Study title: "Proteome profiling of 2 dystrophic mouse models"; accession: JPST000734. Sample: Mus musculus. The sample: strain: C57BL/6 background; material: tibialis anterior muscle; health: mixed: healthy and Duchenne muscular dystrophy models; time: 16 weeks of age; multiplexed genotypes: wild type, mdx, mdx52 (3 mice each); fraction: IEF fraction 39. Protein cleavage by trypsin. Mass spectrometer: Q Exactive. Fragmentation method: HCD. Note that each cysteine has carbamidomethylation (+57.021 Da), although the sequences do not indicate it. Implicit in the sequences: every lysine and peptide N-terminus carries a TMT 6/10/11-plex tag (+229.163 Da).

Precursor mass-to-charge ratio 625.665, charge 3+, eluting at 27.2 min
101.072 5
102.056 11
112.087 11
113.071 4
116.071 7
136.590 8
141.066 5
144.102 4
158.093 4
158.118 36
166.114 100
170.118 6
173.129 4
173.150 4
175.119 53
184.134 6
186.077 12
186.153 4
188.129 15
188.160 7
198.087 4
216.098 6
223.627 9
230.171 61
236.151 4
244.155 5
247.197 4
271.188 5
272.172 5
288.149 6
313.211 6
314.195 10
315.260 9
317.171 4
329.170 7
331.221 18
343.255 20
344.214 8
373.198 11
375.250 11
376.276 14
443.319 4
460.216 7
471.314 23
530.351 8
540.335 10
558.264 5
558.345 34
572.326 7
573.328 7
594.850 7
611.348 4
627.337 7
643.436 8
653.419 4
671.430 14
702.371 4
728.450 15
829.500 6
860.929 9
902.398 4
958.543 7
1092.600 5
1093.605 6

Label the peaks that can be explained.
  175.119 y1 +R
  331.221 y2 +R
  166.114 y2++
  223.627 y3++ +N(deam)
  288.149 y4++ +E
  460.216 y7++ +NTE
  343.255 b1 +L
  558.345 b3 +SQ
  671.430 b4 +I
  728.450 b5 +G
  158.093 y1-NH3
  313.211 y2-H2O
  314.195 y2-NH3
  558.264 y4-NH3
  902.398 y7-NH3
  540.335 b3-H2O
  653.419 b4-H2O
  315.260 a1
  530.351 a3
  643.436 a4
  198.087 SQ-H2O internal
  216.098 SQ internal
  101.072 immonium Q
  102.056 immonium E
  112.087 immonium R-NH3
  230.171 cleaved tag

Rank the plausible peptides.
* LSQIGVENTEEN(deam)RR [95%]

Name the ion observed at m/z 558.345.
m/z 558.345, ion b3, the first 3 residues (LSQ), charge 1+.